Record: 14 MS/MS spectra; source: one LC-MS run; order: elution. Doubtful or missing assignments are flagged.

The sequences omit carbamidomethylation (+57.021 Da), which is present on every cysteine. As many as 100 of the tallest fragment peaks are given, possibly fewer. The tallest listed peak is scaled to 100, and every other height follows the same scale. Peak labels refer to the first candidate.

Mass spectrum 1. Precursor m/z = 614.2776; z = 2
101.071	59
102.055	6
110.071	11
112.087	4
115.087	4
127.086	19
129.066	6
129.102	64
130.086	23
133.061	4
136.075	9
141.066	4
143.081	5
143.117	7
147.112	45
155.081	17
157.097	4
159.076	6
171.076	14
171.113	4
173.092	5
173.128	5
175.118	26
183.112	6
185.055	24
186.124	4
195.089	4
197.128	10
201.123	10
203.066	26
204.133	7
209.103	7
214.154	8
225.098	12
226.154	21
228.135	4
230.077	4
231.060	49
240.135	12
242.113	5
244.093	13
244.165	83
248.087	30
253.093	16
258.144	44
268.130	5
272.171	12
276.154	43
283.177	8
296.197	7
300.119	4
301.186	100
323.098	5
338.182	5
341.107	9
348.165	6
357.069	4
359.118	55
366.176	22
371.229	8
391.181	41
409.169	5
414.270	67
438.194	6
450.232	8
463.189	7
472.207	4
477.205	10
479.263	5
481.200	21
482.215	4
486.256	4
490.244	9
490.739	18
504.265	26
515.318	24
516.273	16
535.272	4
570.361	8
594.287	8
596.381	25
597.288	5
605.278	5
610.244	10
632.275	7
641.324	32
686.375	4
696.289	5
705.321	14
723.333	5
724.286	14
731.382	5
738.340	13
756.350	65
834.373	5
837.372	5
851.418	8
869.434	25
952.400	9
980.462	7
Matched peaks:
147.112,y1 +K
276.154,y2 +E
391.181,y3 +D
504.265,y4 +I
641.324,y5 +H
756.350,y6 +D
869.434,y7 +I
231.060,b2 +N(deam)N(deam)
359.118,b3 +Q
472.207,b4 +I
724.286,b6 +DH
837.372,b7 +I
952.400,b8 +D
129.102,y1-H2O
130.086,y1-NH3
258.144,y2-H2O
486.256,y4-H2O
738.340,y6-H2O
851.418,y7-H2O
980.462,y8-NH3
490.244,y8-H2O^2
490.739,y8-NH3^2
341.107,b3-H2O
203.066,a2
696.289,a6
366.176,internal IDH
479.263,internal IDHI
481.200,internal DHID
101.071,imm. Q
102.055,imm. E
110.071,imm. H
Putative peptide: N(deam)N(deam)QIDHIDEK
Confidence in the match: 0.95

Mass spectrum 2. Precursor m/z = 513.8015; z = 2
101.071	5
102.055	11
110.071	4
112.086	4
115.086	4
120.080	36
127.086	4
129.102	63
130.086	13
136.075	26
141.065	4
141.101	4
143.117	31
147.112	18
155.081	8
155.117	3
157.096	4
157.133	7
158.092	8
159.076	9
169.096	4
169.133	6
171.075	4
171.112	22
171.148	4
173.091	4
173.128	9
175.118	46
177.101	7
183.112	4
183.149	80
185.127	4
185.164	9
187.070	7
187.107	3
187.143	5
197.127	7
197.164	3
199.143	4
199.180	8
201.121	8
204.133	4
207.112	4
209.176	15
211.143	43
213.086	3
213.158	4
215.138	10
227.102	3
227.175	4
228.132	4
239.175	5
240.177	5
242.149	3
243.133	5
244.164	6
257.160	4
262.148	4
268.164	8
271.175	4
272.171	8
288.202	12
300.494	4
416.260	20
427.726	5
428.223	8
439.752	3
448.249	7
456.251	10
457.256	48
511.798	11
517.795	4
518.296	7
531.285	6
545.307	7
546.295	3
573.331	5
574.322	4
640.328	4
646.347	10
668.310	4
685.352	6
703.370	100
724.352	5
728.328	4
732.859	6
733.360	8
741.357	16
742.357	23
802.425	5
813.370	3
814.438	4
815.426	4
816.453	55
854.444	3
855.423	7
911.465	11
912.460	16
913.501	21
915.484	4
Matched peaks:
175.118,y1 +R
288.202,y2 +I
416.260,y3 +Q
545.307,y4 +Q(deam)
646.347,y5 +T
703.370,y6 +G
816.453,y7 +I
913.501,y8 +P
457.256,y8^2
211.143,b2 +LP
158.092,y1-NH3
271.175,y2-NH3
448.249,y8-H2O^2
183.149,a2
141.065,internal GT-H2O
143.117,internal IG-CO
159.076,internal GT
171.112,internal IG
242.149,internal QI
268.164,internal PIG
101.071,imm. Q
112.086,imm. R-NH3
Putative peptide: LPIGTQ(deam)QIR
Confidence in the match: 0.95

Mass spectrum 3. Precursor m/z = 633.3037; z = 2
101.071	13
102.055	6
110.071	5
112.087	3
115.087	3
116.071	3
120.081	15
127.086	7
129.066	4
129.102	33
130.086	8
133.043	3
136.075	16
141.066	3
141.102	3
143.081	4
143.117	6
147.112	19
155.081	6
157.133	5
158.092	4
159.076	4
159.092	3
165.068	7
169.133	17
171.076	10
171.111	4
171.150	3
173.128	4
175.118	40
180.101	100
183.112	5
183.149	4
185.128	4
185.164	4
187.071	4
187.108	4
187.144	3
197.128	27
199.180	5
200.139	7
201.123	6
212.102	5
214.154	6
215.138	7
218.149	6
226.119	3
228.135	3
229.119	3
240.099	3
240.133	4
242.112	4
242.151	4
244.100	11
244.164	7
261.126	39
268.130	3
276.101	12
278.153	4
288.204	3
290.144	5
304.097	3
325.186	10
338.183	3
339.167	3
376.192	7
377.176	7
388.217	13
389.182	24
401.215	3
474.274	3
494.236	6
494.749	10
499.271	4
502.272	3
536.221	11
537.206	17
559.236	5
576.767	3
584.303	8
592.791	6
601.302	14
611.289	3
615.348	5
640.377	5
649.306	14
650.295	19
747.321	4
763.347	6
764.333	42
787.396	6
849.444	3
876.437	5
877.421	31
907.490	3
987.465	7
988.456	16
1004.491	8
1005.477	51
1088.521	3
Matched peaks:
175.118,y1 +R
290.144,y2 +N(deam)
377.176,y3 +S
537.206,y4 +C
650.295,y5 +L
764.333,y6 +N
877.421,y7 +L
1005.477,y8 +Q
576.767,y9^2 +M(ox)
261.126,b2 +LM(ox)
389.182,b3 +Q
502.272,b4 +L
158.092,y1-NH3
987.465,y8-H2O
988.456,y8-NH3
494.236,y8-H2O^2
197.128,b2-CH4SO
325.186,b3-CH4SO
474.274,a4
601.302,prec-CH4SO^2
101.071,imm. Q
112.087,imm. R-NH3
133.043,imm. C(cam)
Putative peptide: LM(ox)QLNLCSN(deam)R
Confidence in the match: 0.98

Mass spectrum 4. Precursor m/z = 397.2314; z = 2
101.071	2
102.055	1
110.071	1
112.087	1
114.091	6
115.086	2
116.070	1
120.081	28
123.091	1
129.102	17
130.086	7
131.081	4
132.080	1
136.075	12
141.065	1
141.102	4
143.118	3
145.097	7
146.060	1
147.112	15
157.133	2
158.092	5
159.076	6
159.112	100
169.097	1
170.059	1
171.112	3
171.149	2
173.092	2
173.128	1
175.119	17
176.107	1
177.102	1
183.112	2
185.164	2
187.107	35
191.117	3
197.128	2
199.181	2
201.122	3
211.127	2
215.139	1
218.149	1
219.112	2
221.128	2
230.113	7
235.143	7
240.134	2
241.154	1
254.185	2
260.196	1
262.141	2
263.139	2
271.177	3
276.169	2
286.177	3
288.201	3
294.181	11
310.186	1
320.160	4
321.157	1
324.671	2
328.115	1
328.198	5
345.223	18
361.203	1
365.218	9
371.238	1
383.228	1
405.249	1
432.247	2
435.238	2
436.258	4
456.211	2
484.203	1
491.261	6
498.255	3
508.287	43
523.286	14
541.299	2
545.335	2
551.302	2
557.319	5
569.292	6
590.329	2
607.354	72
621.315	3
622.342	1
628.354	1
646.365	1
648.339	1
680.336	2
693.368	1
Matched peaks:
175.119,y1 +R
288.201,y2 +L
345.223,y3 +G
508.287,y4 +Y
607.354,y5 +V
187.107,b2 +SV
286.177,b3 +V
158.092,y1-NH3
271.177,y2-NH3
328.198,y3-NH3
491.261,y4-NH3
590.329,y5-NH3
169.097,b2-H2O
159.112,a2
143.118,internal GL-CO
171.112,internal GL
235.143,internal VY-CO
263.139,internal VY
320.160,internal VYG
112.087,imm. R-NH3
136.075,imm. Y
Putative peptide: SVVYGLR
Confidence in the match: 0.98

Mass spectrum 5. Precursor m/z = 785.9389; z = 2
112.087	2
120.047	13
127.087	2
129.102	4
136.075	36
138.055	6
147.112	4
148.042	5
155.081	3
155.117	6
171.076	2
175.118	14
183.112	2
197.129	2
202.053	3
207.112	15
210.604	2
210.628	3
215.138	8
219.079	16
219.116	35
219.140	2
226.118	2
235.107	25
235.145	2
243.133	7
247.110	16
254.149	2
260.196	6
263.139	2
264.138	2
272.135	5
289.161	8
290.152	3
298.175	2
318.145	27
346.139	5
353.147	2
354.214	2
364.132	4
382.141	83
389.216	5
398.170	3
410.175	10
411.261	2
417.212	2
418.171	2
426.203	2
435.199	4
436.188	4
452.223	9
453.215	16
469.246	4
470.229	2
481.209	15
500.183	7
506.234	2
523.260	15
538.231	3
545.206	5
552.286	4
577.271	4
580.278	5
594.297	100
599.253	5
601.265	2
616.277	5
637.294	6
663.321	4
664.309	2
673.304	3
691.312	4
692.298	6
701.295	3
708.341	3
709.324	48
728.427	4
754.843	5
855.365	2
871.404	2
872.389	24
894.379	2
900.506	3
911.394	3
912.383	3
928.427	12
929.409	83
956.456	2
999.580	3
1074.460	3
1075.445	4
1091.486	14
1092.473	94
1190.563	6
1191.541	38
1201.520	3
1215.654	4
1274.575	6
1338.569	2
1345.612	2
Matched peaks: none made
Putative peptide: no confident match

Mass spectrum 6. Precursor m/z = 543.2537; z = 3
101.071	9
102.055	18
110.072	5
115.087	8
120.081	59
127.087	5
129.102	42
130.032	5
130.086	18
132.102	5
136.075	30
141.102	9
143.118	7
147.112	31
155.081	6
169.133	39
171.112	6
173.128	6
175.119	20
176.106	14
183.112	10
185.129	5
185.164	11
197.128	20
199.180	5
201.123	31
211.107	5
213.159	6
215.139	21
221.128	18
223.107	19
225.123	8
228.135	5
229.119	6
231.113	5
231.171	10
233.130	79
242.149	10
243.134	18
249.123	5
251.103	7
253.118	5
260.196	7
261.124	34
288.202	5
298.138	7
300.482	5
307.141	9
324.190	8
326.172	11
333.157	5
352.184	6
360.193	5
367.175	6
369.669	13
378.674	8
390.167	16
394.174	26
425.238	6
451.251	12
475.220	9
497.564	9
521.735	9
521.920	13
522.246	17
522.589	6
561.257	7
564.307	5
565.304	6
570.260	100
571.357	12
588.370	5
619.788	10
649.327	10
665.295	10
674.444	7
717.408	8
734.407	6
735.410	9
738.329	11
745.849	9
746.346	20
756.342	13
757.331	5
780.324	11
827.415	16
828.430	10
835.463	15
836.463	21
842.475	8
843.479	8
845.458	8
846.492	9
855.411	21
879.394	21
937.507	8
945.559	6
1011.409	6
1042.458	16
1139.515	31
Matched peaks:
147.112,y1 +K
307.141,y2 +C
394.174,y3 +S
665.295,y5 +RN(deam)
333.157,y5^2
780.324,y6 +D
879.394,y7 +V
1042.458,y8 +Y
521.735,y8^2
1139.515,y9 +P
570.260,y9^2
619.788,y10^2 +V
261.124,b2 +M(ox)L
390.167,b3 +E
129.102,y1-H2O
130.086,y1-NH3
561.257,y9-H2O^2
197.128,b2-CH4SO
326.172,b3-CH4SO
425.238,b4-CH4SO
233.130,a2
521.920,prec-CH4SO^3
360.193,internal VPY
475.220,internal PYVD
746.346,internal PYVDRN(deam)
102.055,imm. E
136.075,imm. Y
Putative peptide: M(ox)LEVPYVDRN(deam)SCK
Confidence in the match: 0.99

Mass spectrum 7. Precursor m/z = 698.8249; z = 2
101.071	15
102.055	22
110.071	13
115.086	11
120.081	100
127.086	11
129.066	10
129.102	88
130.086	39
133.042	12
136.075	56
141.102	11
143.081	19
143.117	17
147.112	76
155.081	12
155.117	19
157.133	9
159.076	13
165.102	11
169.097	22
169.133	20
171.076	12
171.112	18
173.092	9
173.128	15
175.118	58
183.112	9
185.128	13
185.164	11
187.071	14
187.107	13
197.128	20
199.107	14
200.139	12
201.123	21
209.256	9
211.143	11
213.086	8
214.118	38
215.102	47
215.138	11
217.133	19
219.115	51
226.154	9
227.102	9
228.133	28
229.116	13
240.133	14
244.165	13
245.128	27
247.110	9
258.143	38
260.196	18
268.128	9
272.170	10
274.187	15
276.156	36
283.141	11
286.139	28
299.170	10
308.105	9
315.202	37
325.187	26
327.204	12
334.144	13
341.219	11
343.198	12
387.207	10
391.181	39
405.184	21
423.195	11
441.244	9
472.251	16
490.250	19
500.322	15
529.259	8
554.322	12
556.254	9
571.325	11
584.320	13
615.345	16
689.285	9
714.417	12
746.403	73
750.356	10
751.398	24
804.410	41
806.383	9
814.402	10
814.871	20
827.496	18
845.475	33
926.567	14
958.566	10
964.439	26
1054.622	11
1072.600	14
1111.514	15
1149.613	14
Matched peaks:
147.112,y1 +K
276.156,y2 +E
391.181,y3 +N(deam)
490.250,y4 +V
804.410,y8
964.439,y9 +C
1111.514,y10 +F
556.254,y10^2
215.102,b2 +VD
286.139,b3 +A
129.102,y1-H2O
130.086,y1-NH3
268.128,b3-H2O
187.107,a2
258.143,a3
102.055,imm. E
120.081,imm. F
133.042,imm. C(cam)
Putative peptide: VDAFCGGSIVN(deam)EK
Confidence in the match: 0.99

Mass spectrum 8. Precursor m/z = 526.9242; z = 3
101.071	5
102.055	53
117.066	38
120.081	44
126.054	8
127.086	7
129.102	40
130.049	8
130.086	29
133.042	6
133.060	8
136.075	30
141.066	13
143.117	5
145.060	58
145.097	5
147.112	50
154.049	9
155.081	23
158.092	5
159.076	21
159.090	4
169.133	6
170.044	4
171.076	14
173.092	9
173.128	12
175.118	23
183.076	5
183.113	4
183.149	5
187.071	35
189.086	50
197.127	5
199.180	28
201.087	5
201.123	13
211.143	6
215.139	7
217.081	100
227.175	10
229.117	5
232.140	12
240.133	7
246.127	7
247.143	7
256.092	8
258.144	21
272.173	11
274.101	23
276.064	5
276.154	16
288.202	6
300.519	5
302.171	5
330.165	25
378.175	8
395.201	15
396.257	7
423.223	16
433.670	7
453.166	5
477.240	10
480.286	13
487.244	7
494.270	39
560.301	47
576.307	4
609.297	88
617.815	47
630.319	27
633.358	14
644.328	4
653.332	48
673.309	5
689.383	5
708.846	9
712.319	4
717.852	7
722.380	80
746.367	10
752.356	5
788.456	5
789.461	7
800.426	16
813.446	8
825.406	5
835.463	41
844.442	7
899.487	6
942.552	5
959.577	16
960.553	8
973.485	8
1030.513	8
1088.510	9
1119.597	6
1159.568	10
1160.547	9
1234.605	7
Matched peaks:
147.112,y1 +K
276.154,y2 +E
423.223,y3 +F
633.358,y5 +PL
789.461,y6 +R
480.286,y8^2 +GL
1119.597,y9 +C
560.301,y9^2
617.815,y10^2 +D
653.332,y11^2 +A
717.852,y12^2 +E
746.367,y13^2 +G
145.060,b2 +SG
274.101,b3 +E
129.102,y1-H2O
130.086,y1-NH3
258.144,y2-H2O
609.297,y10-NH3^2
644.328,y11-H2O^2
708.846,y12-H2O^2
256.092,b3-H2O
117.066,a2
487.244,internal CGLR
102.055,imm. E
120.081,imm. F
133.042,imm. C(cam)
Putative peptide: SGEADCGLRPLFEK
Confidence in the match: 0.99

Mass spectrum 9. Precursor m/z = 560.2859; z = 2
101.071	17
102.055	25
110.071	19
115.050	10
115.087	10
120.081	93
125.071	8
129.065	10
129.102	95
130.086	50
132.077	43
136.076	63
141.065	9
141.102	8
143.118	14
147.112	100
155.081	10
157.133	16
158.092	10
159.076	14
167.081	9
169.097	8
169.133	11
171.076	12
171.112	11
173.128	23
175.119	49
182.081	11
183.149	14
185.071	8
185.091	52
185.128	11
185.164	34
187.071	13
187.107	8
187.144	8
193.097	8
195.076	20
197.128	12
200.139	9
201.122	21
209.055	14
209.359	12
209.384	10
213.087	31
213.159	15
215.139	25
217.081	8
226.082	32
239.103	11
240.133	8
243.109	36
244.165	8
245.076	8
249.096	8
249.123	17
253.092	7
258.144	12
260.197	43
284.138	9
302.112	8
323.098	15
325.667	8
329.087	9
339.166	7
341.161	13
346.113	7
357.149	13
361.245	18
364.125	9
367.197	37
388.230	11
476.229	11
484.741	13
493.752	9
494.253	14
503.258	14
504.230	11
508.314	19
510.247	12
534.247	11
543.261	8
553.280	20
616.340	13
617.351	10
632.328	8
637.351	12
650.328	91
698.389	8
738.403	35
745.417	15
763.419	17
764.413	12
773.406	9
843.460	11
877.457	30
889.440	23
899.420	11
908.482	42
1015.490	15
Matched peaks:
147.112,y1 +K
367.197,y3 +GY
553.280,y4 +W
650.328,y5 +P
325.667,y5^2
763.419,y6 +L
877.457,y7 +N
503.258,y8^2 +Q
243.109,b2 +NQ
357.149,b3 +N
129.102,y1-H2O
130.086,y1-NH3
226.082,b2-NH3
341.161,internal PWG
101.071,imm. Q
136.076,imm. Y
Putative peptide: NQNLPWGYK
Confidence in the match: 0.99

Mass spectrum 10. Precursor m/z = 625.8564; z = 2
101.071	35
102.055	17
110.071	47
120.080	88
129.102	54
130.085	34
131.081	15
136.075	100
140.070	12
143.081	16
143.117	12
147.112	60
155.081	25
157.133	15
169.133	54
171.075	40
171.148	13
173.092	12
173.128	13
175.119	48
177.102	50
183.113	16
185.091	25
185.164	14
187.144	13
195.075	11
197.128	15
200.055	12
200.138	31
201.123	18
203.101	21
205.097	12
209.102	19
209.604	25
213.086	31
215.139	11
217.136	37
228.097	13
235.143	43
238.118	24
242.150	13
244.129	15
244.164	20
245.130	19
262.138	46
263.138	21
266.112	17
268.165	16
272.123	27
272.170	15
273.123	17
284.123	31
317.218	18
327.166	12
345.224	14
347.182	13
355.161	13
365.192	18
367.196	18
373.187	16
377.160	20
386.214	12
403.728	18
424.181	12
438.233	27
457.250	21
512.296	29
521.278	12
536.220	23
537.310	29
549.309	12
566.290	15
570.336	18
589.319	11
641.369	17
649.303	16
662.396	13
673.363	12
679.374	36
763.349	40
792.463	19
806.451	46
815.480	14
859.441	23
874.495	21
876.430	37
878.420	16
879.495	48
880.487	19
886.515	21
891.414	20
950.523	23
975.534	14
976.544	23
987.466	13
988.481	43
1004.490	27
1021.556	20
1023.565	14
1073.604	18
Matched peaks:
147.112,y1 +K
262.138,y2 +N(deam)
377.160,y3 +N(deam)
589.319,y5 +LV
815.480,y7 +LI
886.515,y8 +A
1023.565,y9 +H
512.296,y9^2
365.192,b3 +NLH
549.309,b5 +AL
662.396,b6 +I
129.102,y1-H2O
130.085,y1-NH3
244.129,y2-H2O
347.182,b3-H2O
200.138,a2
110.071,imm. H
Putative peptide: NLHALILVN(deam)N(deam)K
Confidence in the match: 0.99

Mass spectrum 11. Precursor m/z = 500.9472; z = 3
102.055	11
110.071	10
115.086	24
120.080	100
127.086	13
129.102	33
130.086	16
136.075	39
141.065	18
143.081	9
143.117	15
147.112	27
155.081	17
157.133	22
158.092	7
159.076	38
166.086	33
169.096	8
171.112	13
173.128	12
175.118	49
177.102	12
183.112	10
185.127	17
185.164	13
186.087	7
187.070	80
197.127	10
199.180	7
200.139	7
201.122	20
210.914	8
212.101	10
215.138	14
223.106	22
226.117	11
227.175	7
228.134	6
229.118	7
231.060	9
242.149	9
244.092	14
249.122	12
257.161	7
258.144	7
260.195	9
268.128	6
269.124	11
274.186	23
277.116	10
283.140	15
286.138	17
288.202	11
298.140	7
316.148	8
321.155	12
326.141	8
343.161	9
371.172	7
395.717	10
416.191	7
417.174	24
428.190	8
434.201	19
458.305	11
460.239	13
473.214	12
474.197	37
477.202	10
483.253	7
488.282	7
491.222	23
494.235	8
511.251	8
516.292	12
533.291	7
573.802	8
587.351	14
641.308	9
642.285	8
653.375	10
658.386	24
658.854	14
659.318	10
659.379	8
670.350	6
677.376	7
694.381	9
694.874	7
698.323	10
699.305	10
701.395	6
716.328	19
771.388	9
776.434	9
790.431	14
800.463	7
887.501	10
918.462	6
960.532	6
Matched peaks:
175.118,y1 +R
274.186,y2 +V
653.375,y5 +Q(deam)LH
790.431,y6 +H
395.717,y6^2
960.532,y8 +GL
516.292,y9^2 +A
573.802,y10^2 +D
658.854,y12^2 +GL
694.381,y13^2 +A
185.127,b2 +LA
242.149,b3 +G
158.092,y1-NH3
257.161,y2-NH3
157.133,a2
110.071,imm. H
Putative peptide: LAGLDAGLHQ(deam)LHVR
Confidence in the match: 0.95

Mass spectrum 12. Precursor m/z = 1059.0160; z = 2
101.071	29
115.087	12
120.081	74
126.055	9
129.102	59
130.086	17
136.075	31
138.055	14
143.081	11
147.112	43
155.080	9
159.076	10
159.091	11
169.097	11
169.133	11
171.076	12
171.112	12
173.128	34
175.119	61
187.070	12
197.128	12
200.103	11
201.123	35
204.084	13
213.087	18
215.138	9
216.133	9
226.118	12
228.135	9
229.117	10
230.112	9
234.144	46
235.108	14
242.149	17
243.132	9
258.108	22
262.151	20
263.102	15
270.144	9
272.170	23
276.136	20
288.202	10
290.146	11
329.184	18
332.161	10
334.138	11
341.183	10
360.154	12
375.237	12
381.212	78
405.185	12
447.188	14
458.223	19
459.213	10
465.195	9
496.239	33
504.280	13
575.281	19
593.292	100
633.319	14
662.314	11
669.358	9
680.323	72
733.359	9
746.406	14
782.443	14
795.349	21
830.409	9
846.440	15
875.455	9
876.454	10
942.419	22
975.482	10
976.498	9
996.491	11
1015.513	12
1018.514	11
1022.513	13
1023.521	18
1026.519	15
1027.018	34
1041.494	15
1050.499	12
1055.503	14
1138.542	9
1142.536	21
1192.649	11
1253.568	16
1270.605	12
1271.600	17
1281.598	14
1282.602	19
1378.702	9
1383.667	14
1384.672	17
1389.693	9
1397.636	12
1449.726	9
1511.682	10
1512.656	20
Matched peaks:
147.112,y1 +K
234.144,y2 +S
381.212,y3 +F
496.239,y4 +D
593.292,y5 +P
680.323,y6 +S
795.349,y7 +D
942.419,y8 +F
1055.503,y9 +L
1142.536,y10 +S
1383.667,y12 +LQ
201.123,b2 +SL
329.184,b3 +Q
458.223,b4 +E
733.359,b6 +M(ox)K
846.440,b7 +L
129.102,y1-H2O
130.086,y1-NH3
216.133,y2-H2O
575.281,y5-H2O
662.314,y6-H2O
1253.568,y11-NH3
669.358,b6-CH4SO
782.443,b7-CH4SO
173.128,a2
1026.519,prec-CH4SO^2
213.087,internal PD
230.112,internal QE-CO
235.108,internal FS
242.149,internal LQ
258.108,internal QE
263.102,internal FD
276.136,internal M(ox)K
360.154,internal PDF
447.188,internal FDSP
101.071,imm. Q
120.081,imm. F
1027.018,prec-CH4SO^2 M+1
1384.672,y12 M+1
Putative peptide: SLQEM(ox)KLQSLFDSPDFSK via the M+1 peak
Confidence in the match: 0.85
Also possible: SLQEM(ox)KLQ(deam)SLFDSPDFSK, probability 0.10

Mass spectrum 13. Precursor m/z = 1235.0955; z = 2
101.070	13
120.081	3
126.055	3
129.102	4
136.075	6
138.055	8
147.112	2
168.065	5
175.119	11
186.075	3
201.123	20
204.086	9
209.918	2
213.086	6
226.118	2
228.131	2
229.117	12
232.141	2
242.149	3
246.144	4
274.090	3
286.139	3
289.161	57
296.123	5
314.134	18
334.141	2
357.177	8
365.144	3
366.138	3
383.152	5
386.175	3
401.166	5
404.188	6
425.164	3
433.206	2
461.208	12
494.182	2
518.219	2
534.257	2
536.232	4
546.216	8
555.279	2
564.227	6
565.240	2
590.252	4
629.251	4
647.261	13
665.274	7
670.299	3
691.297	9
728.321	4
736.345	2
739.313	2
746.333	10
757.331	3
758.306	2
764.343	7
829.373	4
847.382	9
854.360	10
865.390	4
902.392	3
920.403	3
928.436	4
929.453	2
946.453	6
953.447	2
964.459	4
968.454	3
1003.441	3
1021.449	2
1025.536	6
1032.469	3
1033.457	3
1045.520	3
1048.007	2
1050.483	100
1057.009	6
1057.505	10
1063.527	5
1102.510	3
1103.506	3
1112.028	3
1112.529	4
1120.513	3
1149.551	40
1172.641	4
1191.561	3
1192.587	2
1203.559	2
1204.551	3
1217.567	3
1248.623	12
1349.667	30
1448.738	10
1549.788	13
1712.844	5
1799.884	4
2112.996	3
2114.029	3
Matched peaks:
175.119,y1 +R
232.141,y2 +G
289.161,y3 +G
404.188,y4 +D
461.208,y5 +G
590.252,y6 +E
691.297,y7 +T
854.360,y8 +Y
953.447,y9 +V
1050.483,y10 +P
1149.551,y11 +V
1248.623,y12 +V
1349.667,y13 +T
1448.738,y14 +V
1549.788,y15 +T
1712.844,y16 +Y
1799.884,y17 +S
2112.996,y20 +PDT
1057.009,y20^2
229.117,b2 +N(deam)L
357.177,b3 +Q
670.299,b6 +PDT
757.331,b7 +S
920.403,b8 +Y
1021.449,b9 +T
1120.513,b10 +V
386.175,y4-H2O
1032.469,y10-H2O
1033.457,y10-NH3
1048.007,y20-H2O^2
1112.028,y21-H2O^2
1112.529,y21-NH3^2
739.313,b7-H2O
902.392,b8-H2O
1003.441,b9-H2O
1102.510,b10-H2O
1103.506,b10-NH3
1203.559,b11-H2O
1204.551,b11-NH3
201.123,a2
213.086,internal PD
226.118,internal QP
242.149,internal LQ
296.123,internal PDT-H2O
314.134,internal PDT
401.166,internal PDTS
564.227,internal PDTSY
665.274,internal PDTSYT
101.070,imm. Q
136.075,imm. Y
1057.505,y20^2 M+1
Putative peptide: N(deam)LQPDTSYTVTVVPVYTEGDGGR
Confidence in the match: 0.95

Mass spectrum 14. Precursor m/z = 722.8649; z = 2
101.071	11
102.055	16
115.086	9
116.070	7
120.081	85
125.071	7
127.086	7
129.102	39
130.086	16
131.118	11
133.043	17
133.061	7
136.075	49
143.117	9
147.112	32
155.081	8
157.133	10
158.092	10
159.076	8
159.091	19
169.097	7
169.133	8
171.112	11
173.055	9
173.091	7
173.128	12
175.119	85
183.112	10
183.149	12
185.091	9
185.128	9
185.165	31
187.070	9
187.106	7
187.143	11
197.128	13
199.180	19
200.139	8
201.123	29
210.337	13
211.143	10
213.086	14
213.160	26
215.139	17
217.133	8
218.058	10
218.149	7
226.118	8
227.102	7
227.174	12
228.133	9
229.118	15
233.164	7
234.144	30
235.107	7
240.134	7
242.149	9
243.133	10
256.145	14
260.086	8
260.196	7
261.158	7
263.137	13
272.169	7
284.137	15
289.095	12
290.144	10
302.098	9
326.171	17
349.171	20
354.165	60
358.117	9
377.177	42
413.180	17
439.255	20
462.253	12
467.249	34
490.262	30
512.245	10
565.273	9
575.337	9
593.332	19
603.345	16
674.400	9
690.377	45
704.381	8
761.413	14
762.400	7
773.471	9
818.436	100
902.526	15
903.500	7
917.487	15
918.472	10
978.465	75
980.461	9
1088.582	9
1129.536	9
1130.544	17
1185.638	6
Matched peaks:
147.112,y1 +K
234.144,y2 +S
349.171,y3 +D
462.253,y4 +L
575.337,y5 +L
674.400,y6 +V
773.471,y7 +V
902.526,y8 +Q(deam)
1088.582,y9 +W
1185.638,y10 +P
593.332,y10^2
173.055,b2 +GD
260.086,b3 +S
129.102,y1-H2O
130.086,y1-NH3
159.091,imm. W
Putative peptide: GDSPWQ(deam)VVLLDSK
Confidence in the match: 0.90

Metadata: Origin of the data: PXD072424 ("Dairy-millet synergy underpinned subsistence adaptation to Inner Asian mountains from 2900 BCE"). Taxon: Homo sapiens. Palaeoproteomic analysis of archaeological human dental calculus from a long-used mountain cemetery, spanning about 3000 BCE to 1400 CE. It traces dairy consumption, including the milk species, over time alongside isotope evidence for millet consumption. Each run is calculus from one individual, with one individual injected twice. Sample details: material: dental calculus; extract: EDTA demineralization, FASP tryptic digest. The peptides come from proteins digested with trypsin. Instrument: Q Exactive HF.